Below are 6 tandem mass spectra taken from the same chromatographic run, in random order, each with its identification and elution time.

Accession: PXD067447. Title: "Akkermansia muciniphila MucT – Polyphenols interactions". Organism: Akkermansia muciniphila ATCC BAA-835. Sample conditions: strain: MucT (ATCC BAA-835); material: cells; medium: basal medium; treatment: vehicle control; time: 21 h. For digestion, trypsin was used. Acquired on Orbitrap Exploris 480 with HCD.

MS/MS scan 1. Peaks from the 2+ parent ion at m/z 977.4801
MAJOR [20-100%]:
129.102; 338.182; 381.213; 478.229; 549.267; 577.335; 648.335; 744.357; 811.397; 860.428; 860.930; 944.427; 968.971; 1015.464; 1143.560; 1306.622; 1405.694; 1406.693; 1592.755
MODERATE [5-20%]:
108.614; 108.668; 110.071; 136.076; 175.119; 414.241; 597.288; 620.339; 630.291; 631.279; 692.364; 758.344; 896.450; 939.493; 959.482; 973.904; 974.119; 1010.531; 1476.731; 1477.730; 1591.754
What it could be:
1) YAKDAVYKAWQYEYR: very high
Marked peaks:
- 136.08: imm(Y)
- 175.12: y1
- 338.18: y2
- 478.23: b4
- 549.27: b5
- 620.34: a6
- 630.29: y4
- 648.34: b6
- 758.34: y5
- 811.40: b7
- 860.43: y13++
- 860.93: y13++ iso1
- 939.49: b8
- 944.43: y6
- 968.97: precursor-NH3++
- 1010.53: b9
- 1015.46: y7
- 1143.56: y8
- 1306.62: y9
- 1405.69: y10
- 1406.69: y10 iso1
- 1476.73: y11
- 1477.73: y11 iso1
- 1591.75: y12
- 1592.76: y12 iso1
Eluted at 25.9 min

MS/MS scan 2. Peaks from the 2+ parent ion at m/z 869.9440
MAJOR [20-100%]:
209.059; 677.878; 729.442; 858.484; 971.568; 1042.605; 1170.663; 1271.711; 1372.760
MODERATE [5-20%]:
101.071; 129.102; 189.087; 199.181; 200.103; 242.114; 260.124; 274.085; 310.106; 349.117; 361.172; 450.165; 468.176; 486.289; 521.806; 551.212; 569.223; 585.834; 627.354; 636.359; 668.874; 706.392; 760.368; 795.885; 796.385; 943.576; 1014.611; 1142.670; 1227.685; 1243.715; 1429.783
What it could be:
1) ILARFQELAQTTGTSC: very high
Marked peaks:
- 101.07: imm(Q)
- 189.09: internal TS
- 199.18: a2
- 200.10: internal AQ
- 209.06: y2
- 242.11: internal TTG-H2O
- 260.12: internal TTG
- 310.11: y3
- 349.12: y4-H2O
- 361.17: internal TTGT
- 450.17: y5-H2O
- 468.18: y5
- 486.29: b8++
- 521.81: b9++
- 551.21: y6-H2O
- 569.22: y6
- 585.83: b10++
- 627.35: b11-H2O++
- 636.36: b11++
- 677.88: b12-H2O++
- 706.39: b13-H2O++
- 729.44: b6
- 858.48: b7
- 943.58: a8
- 971.57: b8
- 1014.61: a9
- 1042.61: b9
- 1142.67: a10
- 1170.66: b10
- 1243.72: a11
- 1271.71: b11
- 1372.76: b12
- 1429.78: b13
Eluted at 30.7 min

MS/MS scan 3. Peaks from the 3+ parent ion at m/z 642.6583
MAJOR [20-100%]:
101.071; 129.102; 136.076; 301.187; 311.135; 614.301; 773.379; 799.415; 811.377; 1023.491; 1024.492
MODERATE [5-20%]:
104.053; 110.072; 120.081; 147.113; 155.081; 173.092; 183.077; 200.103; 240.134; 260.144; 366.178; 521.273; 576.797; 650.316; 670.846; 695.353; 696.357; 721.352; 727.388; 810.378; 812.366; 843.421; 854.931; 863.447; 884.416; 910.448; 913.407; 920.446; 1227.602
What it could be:
1) EAQGSLLTNKYAEGYPGK: very high
Marked peaks:
- 101.07: imm(Q)
- 129.10: y1-H2O
- 136.08: imm(Y)
- 147.11: y1
- 155.08: internal PG
- 173.09: a2
- 183.08: b2-H2O
- 200.10: internal AQ
- 301.19: y3
- 311.14: b3-H2O
- 521.27: y5
- 614.30: y11++
- 650.32: y6
- 670.85: y12++
- 721.35: y7
- 727.39: y13++
- 799.42: y15++
- 854.93: y16-NH3++
- 863.45: y16++
- 884.42: y8
- 1227.60: y11
Eluted at 23.1 min

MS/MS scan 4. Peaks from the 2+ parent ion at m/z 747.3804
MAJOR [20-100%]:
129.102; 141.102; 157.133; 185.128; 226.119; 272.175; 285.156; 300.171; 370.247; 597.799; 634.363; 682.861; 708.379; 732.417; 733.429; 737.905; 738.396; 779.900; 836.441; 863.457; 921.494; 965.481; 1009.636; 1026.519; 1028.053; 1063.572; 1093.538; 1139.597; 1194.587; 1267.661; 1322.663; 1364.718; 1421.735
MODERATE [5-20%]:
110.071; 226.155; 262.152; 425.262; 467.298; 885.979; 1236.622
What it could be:
1) LWTGAEQPADHLR: very high
Marked peaks:
- 110.07: imm(H)
- 272.18: a2
- 300.17: b2
- 425.26: y3
- 597.80: y11++
- 708.38: y6
- 836.44: y7
- 965.48: y8
- 1093.54: y10
- 1194.59: y11
Eluted at 21.1 min

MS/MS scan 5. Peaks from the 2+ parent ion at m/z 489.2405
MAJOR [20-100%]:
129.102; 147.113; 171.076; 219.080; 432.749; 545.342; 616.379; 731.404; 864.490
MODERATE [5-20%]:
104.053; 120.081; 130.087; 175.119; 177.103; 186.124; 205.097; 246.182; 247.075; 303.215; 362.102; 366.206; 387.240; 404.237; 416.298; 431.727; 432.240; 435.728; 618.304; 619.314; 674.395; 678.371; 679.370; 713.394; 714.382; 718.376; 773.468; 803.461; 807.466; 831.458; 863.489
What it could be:
1) DMDAELKR: very high
Marked peaks:
- 104.05: imm(M)
- 175.12: y1
- 219.08: a2
- 247.08: b2
- 303.22: y2
- 362.10: b3
- 366.21: y6++
- 416.30: y3
- 431.73: y7++
- 545.34: y4
- 616.38: y5
- 713.39: y6-H2O
- 714.38: y6-NH3
- 731.40: y6
Eluted at 12.8 min

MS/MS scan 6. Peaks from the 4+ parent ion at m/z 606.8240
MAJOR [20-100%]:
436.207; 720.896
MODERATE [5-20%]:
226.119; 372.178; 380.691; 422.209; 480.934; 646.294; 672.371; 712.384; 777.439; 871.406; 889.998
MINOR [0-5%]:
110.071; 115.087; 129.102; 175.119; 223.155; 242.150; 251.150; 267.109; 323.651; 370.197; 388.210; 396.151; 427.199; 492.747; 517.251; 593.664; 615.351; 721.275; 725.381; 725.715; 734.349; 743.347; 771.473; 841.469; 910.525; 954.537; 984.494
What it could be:
1) HLHEEPQIPNYRPHYKLPR: very high
Marked peaks:
- 110.07: imm(H)
- 175.12: y1
- 223.16: a2
- 226.12: internal PQ
- 242.15: internal QI
- 251.15: b2
- 267.11: internal HE
- 323.65: b5++
- 370.20: b3-H2O
- 372.18: b6++
- 388.21: b3
- 396.15: internal HEE
- 427.20: b7-H2O++
- 436.21: b7++
- 480.93: y11+++
- 492.75: b8++
- 517.25: b4
- 593.66: y14+++
- 615.35: y9++
- 646.29: b5
- 672.37: y10++
- 712.38: y11-NH3++
- 720.90: y11++
- 725.38: y17+++
- 725.72: y17+++ iso1
- 743.35: b6
- 777.44: y12++
- 841.47: y13++
- 871.41: b7
- 890.00: y14++
- 910.53: y7
- 984.49: b8
Eluted at 19.4 min